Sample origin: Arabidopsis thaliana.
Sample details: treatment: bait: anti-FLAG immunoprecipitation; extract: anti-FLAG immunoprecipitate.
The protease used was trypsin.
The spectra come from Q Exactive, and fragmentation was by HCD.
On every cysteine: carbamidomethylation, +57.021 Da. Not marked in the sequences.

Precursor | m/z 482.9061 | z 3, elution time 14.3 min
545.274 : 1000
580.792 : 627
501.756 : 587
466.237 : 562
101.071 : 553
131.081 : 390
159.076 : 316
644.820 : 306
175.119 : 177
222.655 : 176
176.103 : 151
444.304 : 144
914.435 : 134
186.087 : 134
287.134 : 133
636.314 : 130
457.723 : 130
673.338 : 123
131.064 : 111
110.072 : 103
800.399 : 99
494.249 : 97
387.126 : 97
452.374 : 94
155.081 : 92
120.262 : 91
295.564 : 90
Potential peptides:
- TGQASAGGGGSGDRLR (almost certain, 99%)
Elemental formula: C55H95N23O23
Theoretical neutral mass: 1445.6971 Da
Mass error: -0.4 ppm
Bond coverage: 8 of 15
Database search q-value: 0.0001
Neutral mass: 1445.696 Da
Order not shown by the fragments: G7-D13, R14-L15
Labelled peaks: 101.071 = imm. Q, 131.081 = a2, 159.076 = b2, 175.119 = y1, 186.087 = GQ internal, 222.655 = y3++, 287.134 = b3, 444.304 = y3, 457.723 = y10-NH3++, 466.237 = y10++, 501.756 = y11++, 545.274 = y12++, 580.792 = y13++, 644.820 = y14++, 673.338 = y15++, 800.399 = y8-NH3, 914.435 = y10-NH3